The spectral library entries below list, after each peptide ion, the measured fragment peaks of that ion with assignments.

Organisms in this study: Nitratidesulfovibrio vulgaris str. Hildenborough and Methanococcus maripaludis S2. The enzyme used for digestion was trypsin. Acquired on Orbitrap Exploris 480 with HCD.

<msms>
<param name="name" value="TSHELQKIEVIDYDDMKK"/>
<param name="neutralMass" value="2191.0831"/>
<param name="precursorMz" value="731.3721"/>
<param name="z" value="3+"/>
<productMz>110.072 129.103 130.087 147.113 161.092 229.119 243.135 260.143 267.109 275.209 308.137 326.147 366.213 394.126 404.204 406.250 412.719 439.742 455.190 455.265 460.256 468.235 469.260 470.304 475.278 489.277 509.153 519.784 521.276 533.782 568.274 569.321 583.314 625.858 636.306 639.856 668.678 696.334 697.353 697.704 697.871 698.025 713.360 725.374 725.704 748.891 749.410 799.368 824.426 869.465 893.933 914.397 924.984 933.987 937.514 1002.513 1027.481 1066.558 1067.545 1126.548 1165.632 1237.590 1255.592 1368.675</productMz>
<y>258 913 88 227 90 83 115 88 96 166 166 276 83 88 98 293 169 110 347 132 147 80 279 85 86 96 100 110 174 537 312 216 395 84 175 112 467 528 277 82 99 100 103 81 158 103 79 452 253 114 163 999 80 164 123 105 830 174 85 422 129 99 507 109</y>
<ion>"immonium H" "y1-H2O" "y1-NH3" "y1" "a2" "internal EV" "internal EL" "internal MK" "internal HE" "y2" "b3-H2O" "b3" "" "internal DYD" "b7-NH3++" "y3" "b7++" "" "b4" "" "b8-H2O++" "" "b8++" "" "" "" "internal DYDD" "" "y4" "b9++" "b5" "" "b10++" "" "y5" "b11++" "y16+++" "b6" "" "" "" "" "" "precursor-H2O+++" "precursor-H2O+++ iso1" "y12++" "" "y6" "b7" "y14++" "b15++" "y7" "y15-H2O++" "y15++" "b8" "y16++" "y8" "b9" "" "y9" "b10" "y10-H2O" "y10" "y11"</ion>
</msms>
Confidence: 99%

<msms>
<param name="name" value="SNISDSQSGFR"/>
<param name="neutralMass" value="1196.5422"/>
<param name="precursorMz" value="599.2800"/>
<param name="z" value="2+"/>
<productMz>110.072 115.051 129.103 147.114 157.062 167.046 173.130 174.088 175.120 185.056 200.140 201.125 202.083 226.156 228.136 270.146 287.174 298.140 315.167 322.188 355.201 357.178 367.164 379.212 385.173 402.247 429.213 449.219 466.241 489.737 555.259 555.364 577.274 581.386 581.761 582.374 589.812 590.302 590.774 593.637 594.305 629.405 664.315 681.335 700.442 769.404 778.350 779.339 786.377 796.173 796.362 813.522 842.519 865.385 866.369 883.225 883.394 893.378 944.513 970.500 971.550 978.470 996.480 1121.487</productMz>
<y>29 25 61 14 65 27 18 47 90 57 49 28 725 16 23 77 25 42 71 12 15 22 23 40 46 13 12 14 98 12 12 154 13 15 12 28 18 21 22 15 58 13 16 276 29 18 21 16 21 13 347 19 29 55 29 17 999 12 12 26 19 21 261 34</y>
<ion>"" "" "" "" "" "" "internal IS-CO" "a2" "y1" "b2-NH3" "internal NI-CO" "internal IS" "b2" "" "internal NI" "" "a3" "b3-NH3" "b3" "y2" "" "" "" "y3" "b4-NH3" "" "" "y4-NH3" "y4" "y9-H2O++" "" "" "y5-NH3" "" "" "" "" "" "precursor-NH3++" "" "y5" "" "y6-NH3" "y6" "" "" "y7-H2O" "y7-NH3" "" "" "y7" "" "" "y8-H2O" "y8-NH3" "" "y8" "" "" "" "" "y9-H2O" "y9" ""</ion>
</msms>
Confidence: 99%

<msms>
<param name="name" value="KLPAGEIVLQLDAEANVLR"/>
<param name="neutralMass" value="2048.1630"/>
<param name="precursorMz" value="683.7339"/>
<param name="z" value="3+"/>
<productMz>101.071 110.072 120.081 129.103 136.076 147.113 157.134 167.020 175.120 185.129 187.109 187.145 199.181 215.140 242.152 288.204 310.216 355.164 404.752 461.294 468.248 501.318 544.308 550.309 555.805 567.316 572.355 596.344 617.843 652.393 678.043 680.401 701.397 709.428 752.401 753.399 754.420 772.435 797.904 798.409 808.496 815.480 849.450 852.463 854.463 887.462 918.984 921.577 950.548 956.430 962.544 966.505 967.503 1000.545 1037.545 1038.535 1049.639 1052.542 1069.510 1111.577 1128.603 1151.624 1182.593 1253.633</productMz>
<y>152 207 158 399 124 72 121 112 176 207 90 100 76 103 180 80 68 107 116 78 166 147 108 72 109 194 465 144 80 93 192 140 391 420 69 97 76 558 94 172 763 186 104 84 87 999 106 355 196 146 143 67 145 600 78 245 272 75 134 103 184 146 115 81</y>
<ion>"immonium Q" "" "" "" "" "" "" "" "y1" "" "" "" "" "" "internal LQ" "y2" "" "internal PAGE" "b8++" "b9++" "internal PAGEI" "y4" "" "" "y10-H2O++" "internal PAGEIV" "y5" "b6" "" "" "" "" "y6" "b7" "" "" "y7-H2O" "y7" "" "" "b8" "" "" "" "" "y8" "" "b9" "" "" "" "" "" "y9" "" "" "b10" "" "" "y10-NH3" "y10" "" "" ""</ion>
</msms>
Confidence: 99%

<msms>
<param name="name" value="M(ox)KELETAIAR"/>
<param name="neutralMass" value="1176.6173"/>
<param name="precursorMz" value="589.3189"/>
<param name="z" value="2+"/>
<productMz>101.108 110.072 129.103 130.087 136.076 147.113 175.119 184.109 201.124 212.140 215.143 229.120 234.146 246.158 248.160 260.143 276.137 302.136 341.181 359.204 377.204 401.204 405.180 430.279 468.750 490.290 514.277 515.801 518.264 520.789 531.327 543.299 548.312 548.809 557.319 571.285 572.278 579.816 580.313 580.811 581.303 618.343 647.316 660.370 687.353 689.385 709.371 773.454 800.427 801.420 818.431 819.424 823.407 849.435 884.484 902.497 917.497 919.488 929.480 936.489 949.361 1030.578 1048.541 1050.531</productMz>
<y>67 56 999 51 41 150 109 97 60 246 83 44 42 64 211 80 236 55 79 48 55 70 239 57 42 69 108 130 53 102 212 43 42 89 381 51 96 48 242 274 46 108 41 320 53 190 42 649 78 46 204 107 123 43 96 907 435 51 130 126 46 104 285 55</y>
<ion>"immonium K" "" "" "" "" "" "y1" "" "" "b2-CH4SO" "" "" "" "y2" "" "" "b2" "internal ETA" "b3-CH4SO" "" "" "" "b3" "y4" "" "" "" "y9++" "b4" "" "y5" "" "" "" "precursor-CH4SO++" "" "" "" "precursor-H2O++" "precursor-NH3++" "" "" "b5" "y6" "" "" "" "y7" "" "" "" "" "" "" "y8-H2O" "y8" "" "" "" "" "" "y9" "" ""</ion>
</msms>
Confidence: 99%

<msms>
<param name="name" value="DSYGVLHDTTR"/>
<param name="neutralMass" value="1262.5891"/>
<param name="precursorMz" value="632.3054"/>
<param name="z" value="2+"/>
<productMz>104.053 110.072 129.103 130.050 136.076 147.077 147.113 175.072 175.120 203.067 204.135 221.093 223.109 244.166 251.104 251.151 276.169 303.204 306.109 308.126 312.156 315.155 320.119 320.165 330.167 336.121 348.120 366.131 371.697 377.215 379.198 405.141 407.187 416.215 416.288 421.232 423.153 429.237 449.743 476.213 477.202 492.243 494.227 504.208 517.342 522.217 531.274 574.791 612.275 614.345 623.300 629.302 635.307 651.324 725.367 742.387 744.372 772.367 824.814 841.455 881.452 887.392 898.478 1061.542</productMz>
<y>46 78 94 30 611 28 25 99 113 82 67 43 44 31 25 23 39 72 41 30 83 134 20 38 97 58 153 72 166 215 20 60 19 36 28 78 448 41 283 25 22 294 92 39 42 126 352 158 25 36 130 817 26 19 31 999 29 39 26 182 33 39 717 133</y>
<ion>"" "immonium H" "" "" "immonium Y" "" "" "a2" "y1" "b2" "" "internal YG" "internal SY-CO" "" "internal SY" "internal LH" "y2" "" "" "internal SYG" "" "y5++" "" "" "" "" "b3-H2O" "b3" "y6++" "y3" "" "b4-H2O" "" "" "" "y7++" "b4" "" "y8++" "" "" "y4" "a5" "b5-H2O" "" "b5" "y9++" "y10++" "y5-NH3" "" "precursor-H2O++" "y5" "b6" "" "y6-NH3" "y6" "a7" "b7" "" "y7" "y8-NH3" "b8" "y8" "y9"</ion>
</msms>
Confidence: 99%

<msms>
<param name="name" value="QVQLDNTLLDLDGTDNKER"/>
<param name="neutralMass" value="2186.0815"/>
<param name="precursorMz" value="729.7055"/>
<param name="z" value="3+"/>
<productMz>101.071 175.120 182.130 183.114 197.129 200.140 210.124 211.108 214.156 228.135 229.117 304.164 311.172 313.116 331.126 338.184 339.168 342.204 356.195 391.198 410.203 426.199 444.209 467.717 524.258 537.231 546.303 555.244 557.298 566.296 581.774 638.314 647.992 661.330 694.859 718.029 723.702 745.381 762.377 763.379 764.371 781.388 782.382 793.892 799.398 802.399 819.399 851.410 859.918 894.474 907.954 916.458 917.446 934.427 971.484 971.981 980.492 1047.512 1122.583 1144.530 1145.519 1162.539 1275.623 1388.715</productMz>
<y>510 174 144 684 99 879 140 240 87 349 109 88 101 102 182 149 929 84 156 192 269 194 166 126 252 98 289 170 120 86 239 318 171 162 231 99 393 167 133 138 114 394 225 121 89 261 990 174 465 236 80 439 168 881 164 345 235 555 197 84 91 999 667 157</y>
<ion>"a1" "y1" "" "" "" "a2" "b2-H2O" "b2-NH3" "" "b2" "internal LD" "y2" "" "internal DNT-H2O" "internal DNT" "b3-H2O" "b3-NH3" "internal LLD" "b3" "" "y7++" "" "internal LDNT" "y8++" "y9++" "" "y4" "" "" "b5-H2O" "y10++" "y11++" "" "y5" "y12++" "" "precursor-H2O+++" "y13++" "y6" "" "" "b7-H2O" "" "y14-NH3++" "b7" "y14++" "y7" "y15-NH3++" "y15++" "b8-H2O" "y16-NH3++" "y16++" "" "y8" "y17-H2O++" "y17-NH3++" "y17++" "y9" "b10-H2O" "y10-H2O" "y10-NH3" "y10" "y11" "y12"</ion>
</msms>
Confidence: 99%